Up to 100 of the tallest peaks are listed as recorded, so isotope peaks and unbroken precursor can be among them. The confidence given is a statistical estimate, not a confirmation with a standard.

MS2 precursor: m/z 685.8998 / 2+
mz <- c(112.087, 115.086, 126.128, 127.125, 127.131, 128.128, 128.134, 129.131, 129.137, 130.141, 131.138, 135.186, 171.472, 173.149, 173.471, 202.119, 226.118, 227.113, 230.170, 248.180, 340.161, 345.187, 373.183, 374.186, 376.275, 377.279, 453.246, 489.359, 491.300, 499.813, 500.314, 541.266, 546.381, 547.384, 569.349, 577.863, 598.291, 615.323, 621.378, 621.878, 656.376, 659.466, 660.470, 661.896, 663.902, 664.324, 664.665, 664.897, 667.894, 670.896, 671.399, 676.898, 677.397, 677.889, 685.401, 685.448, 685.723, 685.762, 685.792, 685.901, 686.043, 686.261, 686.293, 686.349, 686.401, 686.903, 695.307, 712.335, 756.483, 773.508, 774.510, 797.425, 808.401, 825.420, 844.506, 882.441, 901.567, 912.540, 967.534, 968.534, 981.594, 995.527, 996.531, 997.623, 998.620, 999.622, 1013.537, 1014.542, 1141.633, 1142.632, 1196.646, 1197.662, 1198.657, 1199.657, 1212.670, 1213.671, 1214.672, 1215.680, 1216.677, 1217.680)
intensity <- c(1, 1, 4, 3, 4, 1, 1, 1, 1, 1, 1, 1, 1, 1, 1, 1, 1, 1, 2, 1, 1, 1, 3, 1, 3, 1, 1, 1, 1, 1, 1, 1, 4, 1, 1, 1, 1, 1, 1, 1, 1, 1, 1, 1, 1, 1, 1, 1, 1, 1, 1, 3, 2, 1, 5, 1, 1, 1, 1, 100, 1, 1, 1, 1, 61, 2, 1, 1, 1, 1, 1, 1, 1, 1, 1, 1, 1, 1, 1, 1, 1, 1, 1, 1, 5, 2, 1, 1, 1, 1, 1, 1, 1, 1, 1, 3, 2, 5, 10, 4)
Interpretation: [+42.0106]-SSRPQNIGIK[+229.1629] - 99%
Molecular formula: C56[13C]4H104N17[15N]O18 | Calculated monoisotopic mass: 1369.7881 Da | Share of listed intensity explained: 59% | Bond coverage: 9 of 9 | Protein: Hydroxymethylglutaryl-CoA synthase (CTHT_0043740, G0S8X1) | Protein positions: 2-11
Peak assignments:
  376.275 y1 +K[+229.1629]
  489.359 y2 +I
  546.381 y3 +G
  659.466 y4 +I
  773.508 y5 +N
  901.567 y6 +Q
  998.620 y7 +P
  499.813 y7(2+)
  577.863 y8(2+) +R
  621.378 y9(2+) +S
  373.183 b3 +[+42.0106]-SSR
  598.291 b5 +PQ
  712.335 b6 +N
  825.420 b7 +I
  882.441 b8 +G
  995.527 b9 +I
  756.483 y5-NH3
  981.594 y7-NH3
  491.300 y7-NH3(2+)
  569.349 y8-NH3(2+)
  695.307 b6-NH3
  808.401 b7-NH3
  345.187 a3
  797.425 a7
  967.534 a9
  676.898 precursor-H2O(2+)
  685.901 precursor(2+)
  226.118 int. PQ
  340.161 int. PQN
  453.246 int. PQNI
  112.087 immonium R-NH3
  230.170 whole tag
  126.128 reporter ion
  127.125 reporter ion
  127.131 reporter ion
  128.128 reporter ion
  128.134 reporter ion
  129.131 reporter ion
  129.137 reporter ion
  130.141 reporter ion
  131.138 reporter ion
  374.186 b3 13C
  377.279 y1 13C
  500.314 y7(2+) 13C
  547.384 y3 13C
  621.878 y9(2+) 13C
  660.470 y4 13C
  677.397 precursor-H2O(2+) 13C
  774.510 y5 13C
  968.534 a9 13C
  996.531 b9 13C
  999.622 y7 13C

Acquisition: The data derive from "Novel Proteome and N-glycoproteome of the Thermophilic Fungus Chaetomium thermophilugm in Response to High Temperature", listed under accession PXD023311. The sample was prepared from Thermochaetoides thermophila. Sample details: strain: CGMCC 3.17990; material: mycelium; medium: CCM medium; time: 3 days growth; temperature: 30, 50 and 55 °C mixed in one TMT set; fraction: 15. Proteins were proteolysed with trypsin. For these measurements the instrument was Q Exactive Plus and fragmentation was done by HCD.